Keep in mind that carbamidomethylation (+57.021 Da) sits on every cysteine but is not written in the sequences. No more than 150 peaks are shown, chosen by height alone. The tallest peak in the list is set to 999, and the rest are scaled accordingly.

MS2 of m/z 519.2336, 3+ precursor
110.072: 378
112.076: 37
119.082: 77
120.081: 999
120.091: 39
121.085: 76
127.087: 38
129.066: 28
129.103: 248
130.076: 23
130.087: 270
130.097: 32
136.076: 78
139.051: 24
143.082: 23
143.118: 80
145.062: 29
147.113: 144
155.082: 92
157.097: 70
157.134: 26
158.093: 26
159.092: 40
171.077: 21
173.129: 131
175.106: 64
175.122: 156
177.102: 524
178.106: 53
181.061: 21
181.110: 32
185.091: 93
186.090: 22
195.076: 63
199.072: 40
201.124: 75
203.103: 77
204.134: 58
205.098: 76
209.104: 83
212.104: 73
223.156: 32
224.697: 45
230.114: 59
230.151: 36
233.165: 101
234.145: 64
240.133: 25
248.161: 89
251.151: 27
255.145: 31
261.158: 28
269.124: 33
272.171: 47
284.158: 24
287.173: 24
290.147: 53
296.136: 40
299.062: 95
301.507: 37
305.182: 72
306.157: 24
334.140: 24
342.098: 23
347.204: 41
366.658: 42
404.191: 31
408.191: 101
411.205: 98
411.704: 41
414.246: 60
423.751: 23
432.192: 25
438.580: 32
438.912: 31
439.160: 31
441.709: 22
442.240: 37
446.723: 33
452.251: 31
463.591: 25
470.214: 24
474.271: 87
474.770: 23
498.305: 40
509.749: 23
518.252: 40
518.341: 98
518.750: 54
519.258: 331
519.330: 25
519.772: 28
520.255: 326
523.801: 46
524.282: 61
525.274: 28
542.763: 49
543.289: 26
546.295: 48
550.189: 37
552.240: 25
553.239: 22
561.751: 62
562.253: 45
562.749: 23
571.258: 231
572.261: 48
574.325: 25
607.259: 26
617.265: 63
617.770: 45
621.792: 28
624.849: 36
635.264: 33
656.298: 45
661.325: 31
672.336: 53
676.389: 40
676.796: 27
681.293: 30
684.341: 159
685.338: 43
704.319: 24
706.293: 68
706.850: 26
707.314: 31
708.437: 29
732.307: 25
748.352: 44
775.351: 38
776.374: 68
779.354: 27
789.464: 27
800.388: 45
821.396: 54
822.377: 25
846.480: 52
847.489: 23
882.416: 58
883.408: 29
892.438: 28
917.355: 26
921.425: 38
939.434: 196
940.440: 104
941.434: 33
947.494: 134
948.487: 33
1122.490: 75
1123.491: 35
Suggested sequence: GFTQDDAHIYCTK (99%)
Modifications: only the fixed ones; Monoisotopic mass: 1554.6773 Da; Mass error: +1.1 ppm; Matched intensity: 44%; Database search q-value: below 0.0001; Source protein: Threonine--tRNA ligase (thrS, A0ABY6I2I6); Position in protein: 396-408; Species: Streptomyces peucetius; Precursor neutral mass: 1554.679 Da; Order taken from the database: G1-F2, T3-Q4
Peak labels: 110.072 imm. H; 120.081 imm. F; 121.085 imm. F+i; 129.103 y1-H2O; 130.087 y1-NH3; 136.076 imm. Y; 147.113 y1; 177.102 a2; 178.106 a2+i; 181.110 int AH-CO; 205.098 b2; 209.104 int AH; 212.104 int TQ-H2O; 223.156 int HI-CO; 230.114 int TQ; 230.151 y2-H2O; 248.161 y2; 251.151 int HI; 408.191 y3; 411.205 y6^2; 411.704 y6^2+i; 439.160 int DDAH; 446.723 y7^2; 561.751 y9^2; 562.253 y9^2+i; 571.258 y4; 572.261 y4+i; 617.265 y10-NH3^2; 617.770 y10-NH3^2+i; 684.341 y5; 685.338 y5+i; 821.396 y6; 892.438 y7; 1122.490 y9; 1123.491 y9+i

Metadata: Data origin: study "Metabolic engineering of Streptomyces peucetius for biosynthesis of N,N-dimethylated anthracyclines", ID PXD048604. Species of origin: Streptomyces peucetius subsp. caesius. Proteins were cut into peptides with trypsin. Instrument used: Q Exactive HF. Fragmentation used: HCD.